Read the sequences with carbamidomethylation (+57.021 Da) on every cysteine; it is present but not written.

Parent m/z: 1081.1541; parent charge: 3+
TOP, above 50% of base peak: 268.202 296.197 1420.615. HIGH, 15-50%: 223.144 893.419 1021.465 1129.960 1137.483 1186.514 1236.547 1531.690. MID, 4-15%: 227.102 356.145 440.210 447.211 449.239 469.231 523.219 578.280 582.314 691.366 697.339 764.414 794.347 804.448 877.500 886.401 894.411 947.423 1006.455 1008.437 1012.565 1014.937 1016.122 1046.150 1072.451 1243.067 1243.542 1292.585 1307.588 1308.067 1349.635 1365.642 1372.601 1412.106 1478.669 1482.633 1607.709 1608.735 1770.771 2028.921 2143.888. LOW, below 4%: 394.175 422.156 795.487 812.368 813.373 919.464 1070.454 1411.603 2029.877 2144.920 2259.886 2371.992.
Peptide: (ac)-M(ox)VLPEELLDDEEYEEIVEDVRDECSK - 0.90
Error: +5.9 ppm; Explained intensity: 46%; Bond coverage: 18 of 25; Species: Homo sapiens; Order taken from the database: M1-L3, P4-E5, R21-D22, C24-K26
Annotated peaks:
227.10 → internal-PE
356.15 → internal-PEE
394.18 → y3
422.16 → internal-EEY
447.21 → y7++
469.23 → internal-LPEE
523.22 → y4
582.31 → internal-PEELL
697.34 → internal-PEELLD
794.35 → y6
893.42 → y7
1008.44 → y8
1014.94 → y16++
1072.45 → y17++
1129.96 → y18++
1137.48 → y9
1186.51 → y19++
1236.55 → y10
1243.07 → y20++
1307.59 → y21++
1349.64 → y11
1411.60 → y23-H2O++
1412.11 → y23-NH3++
1420.62 → y23++
1478.67 → y12
1607.71 → y13
1770.77 → y14
2143.89 → y17
2371.99 → y19

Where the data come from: The analysed material came from Homo sapiens. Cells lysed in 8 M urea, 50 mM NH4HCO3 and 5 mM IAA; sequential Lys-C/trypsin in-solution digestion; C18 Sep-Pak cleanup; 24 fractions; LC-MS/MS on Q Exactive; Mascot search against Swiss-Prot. Sample conditions: run type: fraction series; strain: MHCC97H; material: cells; health: hepatocellular carcinoma; method: Q Exactive, data-dependent LC-MS/MS; fraction: fraction 20. Fragmentation was carried out by HCD.